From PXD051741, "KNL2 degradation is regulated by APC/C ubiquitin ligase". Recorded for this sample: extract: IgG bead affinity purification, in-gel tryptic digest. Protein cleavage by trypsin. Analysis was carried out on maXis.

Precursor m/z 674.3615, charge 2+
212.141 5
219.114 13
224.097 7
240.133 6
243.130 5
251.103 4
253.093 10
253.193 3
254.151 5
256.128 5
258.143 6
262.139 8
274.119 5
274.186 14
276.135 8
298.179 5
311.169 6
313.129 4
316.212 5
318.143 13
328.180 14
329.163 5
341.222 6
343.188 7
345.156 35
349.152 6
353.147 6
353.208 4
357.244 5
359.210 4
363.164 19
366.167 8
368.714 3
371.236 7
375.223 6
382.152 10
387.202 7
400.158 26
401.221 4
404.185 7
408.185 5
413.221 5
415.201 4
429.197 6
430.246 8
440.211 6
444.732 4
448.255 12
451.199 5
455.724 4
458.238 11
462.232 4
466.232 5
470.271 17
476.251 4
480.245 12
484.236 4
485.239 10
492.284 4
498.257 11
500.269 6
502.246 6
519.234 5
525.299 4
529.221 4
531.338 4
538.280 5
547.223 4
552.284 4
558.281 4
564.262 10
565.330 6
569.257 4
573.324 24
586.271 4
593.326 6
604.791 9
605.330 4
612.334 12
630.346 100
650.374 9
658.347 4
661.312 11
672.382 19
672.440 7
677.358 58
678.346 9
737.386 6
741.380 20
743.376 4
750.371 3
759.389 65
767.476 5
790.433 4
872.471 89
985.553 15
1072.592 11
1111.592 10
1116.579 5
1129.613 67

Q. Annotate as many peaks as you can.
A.
m/z 219.114: b(2)
m/z 240.133: int GSI-H2O
m/z 256.128: int GPT
m/z 258.143: int GSI
m/z 262.139: y(2)
m/z 276.135: b(3)
m/z 345.156: b(4)-H2O
m/z 363.164: b(4)
m/z 375.223: y(3)
m/z 448.255: a(5)
m/z 458.238: b(5)-H2O
m/z 476.251: b(5)
m/z 573.324: y(5)
m/z 612.334: y(6)-H2O
m/z 630.346: y(6)
m/z 741.380: y(7)-H2O
m/z 759.389: y(7)
m/z 872.471: y(8)
m/z 985.553: y(9)
m/z 1072.592: y(10)
m/z 1111.592: y(11)-H2O
m/z 1129.613: y(11)

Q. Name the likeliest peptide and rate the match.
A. AFGSILEGPTIDK, 99%

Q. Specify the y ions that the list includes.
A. y2, y3, y5, y6, y7, y8, y9, y10 and y11.

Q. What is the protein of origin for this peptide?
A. Importin N-terminal domain-containing protein (AXX17_At3g08530, A0A178VBV4), residues 391 to 403 (other genes whose proteins hold it: 8).

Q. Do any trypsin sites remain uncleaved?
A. None.

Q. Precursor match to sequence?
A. The error is +0.2 ppm, given a calculated m/z of 674.3614.